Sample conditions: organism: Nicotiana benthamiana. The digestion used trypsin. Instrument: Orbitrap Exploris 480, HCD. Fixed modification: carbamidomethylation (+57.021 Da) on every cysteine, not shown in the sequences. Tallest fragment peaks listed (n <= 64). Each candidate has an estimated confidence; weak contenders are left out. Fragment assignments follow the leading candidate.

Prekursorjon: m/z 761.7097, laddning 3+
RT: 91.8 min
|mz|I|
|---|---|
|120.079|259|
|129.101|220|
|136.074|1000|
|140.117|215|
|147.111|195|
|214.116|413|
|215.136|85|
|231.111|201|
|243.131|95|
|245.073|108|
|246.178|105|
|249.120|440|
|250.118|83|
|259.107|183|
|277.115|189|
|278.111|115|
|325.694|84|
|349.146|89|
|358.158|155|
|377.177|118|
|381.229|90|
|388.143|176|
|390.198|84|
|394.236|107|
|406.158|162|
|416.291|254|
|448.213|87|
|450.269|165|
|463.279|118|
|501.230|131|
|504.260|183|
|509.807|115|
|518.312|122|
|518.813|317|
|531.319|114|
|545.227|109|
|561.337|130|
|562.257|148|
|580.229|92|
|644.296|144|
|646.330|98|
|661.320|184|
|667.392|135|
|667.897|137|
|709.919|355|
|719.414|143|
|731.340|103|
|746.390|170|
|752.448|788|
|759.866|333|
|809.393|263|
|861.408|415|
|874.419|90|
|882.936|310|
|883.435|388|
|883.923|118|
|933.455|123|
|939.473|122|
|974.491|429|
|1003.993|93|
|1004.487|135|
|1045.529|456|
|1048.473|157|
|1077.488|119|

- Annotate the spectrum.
  - y1, 147.111
- y3, 416.291
- y4, 531.319
- y8, 933.455
- y9, 1048.473
- y14²⁺, 759.866
- y15²⁺, 809.393
- y16²⁺, 882.936
- y17²⁺, 939.473
- y18²⁺, 1003.993
- b2, 277.115
- b3, 406.158
- y1-H2O, 129.101
- y16-NH3²⁺, 874.419
- b2-H2O, 259.107
- b3-H2O, 388.143
- b4-H2O, 501.230
- b8-H2O, 861.408
- b9-H2O, 974.491
- a2, 249.120
- int VGG, 214.116
- int FEI, 390.198
- imm. F, 120.079
- y16²⁺ isotope, 883.435
- y18²⁺ isotope, 1004.487

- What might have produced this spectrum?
  EFEIFVGGLDKDATDDDLRK (high, 99%)

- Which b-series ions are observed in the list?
  b2 and b3.